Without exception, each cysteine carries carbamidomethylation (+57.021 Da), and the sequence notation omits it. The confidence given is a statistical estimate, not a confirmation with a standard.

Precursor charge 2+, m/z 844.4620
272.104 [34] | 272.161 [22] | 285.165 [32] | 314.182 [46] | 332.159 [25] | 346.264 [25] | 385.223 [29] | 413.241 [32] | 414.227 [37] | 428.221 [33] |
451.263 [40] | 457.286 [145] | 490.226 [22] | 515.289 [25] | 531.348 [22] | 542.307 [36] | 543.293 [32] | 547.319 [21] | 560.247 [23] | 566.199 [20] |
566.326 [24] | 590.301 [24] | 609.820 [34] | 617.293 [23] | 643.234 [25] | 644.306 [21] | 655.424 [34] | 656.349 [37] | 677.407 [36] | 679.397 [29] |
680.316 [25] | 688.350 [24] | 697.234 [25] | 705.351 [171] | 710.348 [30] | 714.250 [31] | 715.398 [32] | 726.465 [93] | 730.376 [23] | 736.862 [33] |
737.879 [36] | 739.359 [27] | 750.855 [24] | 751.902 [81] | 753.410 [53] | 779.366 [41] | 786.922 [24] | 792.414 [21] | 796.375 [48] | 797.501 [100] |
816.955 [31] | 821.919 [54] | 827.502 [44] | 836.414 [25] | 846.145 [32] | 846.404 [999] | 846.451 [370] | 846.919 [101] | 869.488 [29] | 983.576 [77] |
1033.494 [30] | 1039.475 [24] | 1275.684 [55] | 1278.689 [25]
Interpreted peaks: 457.286 y4, 655.424 y6 +VV, 726.465 y7 +A, 797.501 y8 +A, 983.576 y9 +W, 1275.684 y11 +EY, 751.902 y14++ +GAV, 314.182 b4, 705.351 b7 +VEY, 1033.494 b10 +WAA
Candidate: GKGAVEYWAAVVKPGR [confident]
Molecular formula: C78H122N22O20; Backbone bonds with an ion: 8 of 15; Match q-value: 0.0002

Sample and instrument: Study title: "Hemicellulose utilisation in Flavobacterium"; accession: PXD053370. Species: Flavobacterium sp. F52. Proteins were cut into peptides with trypsin. Acquired on Orbitrap Fusion.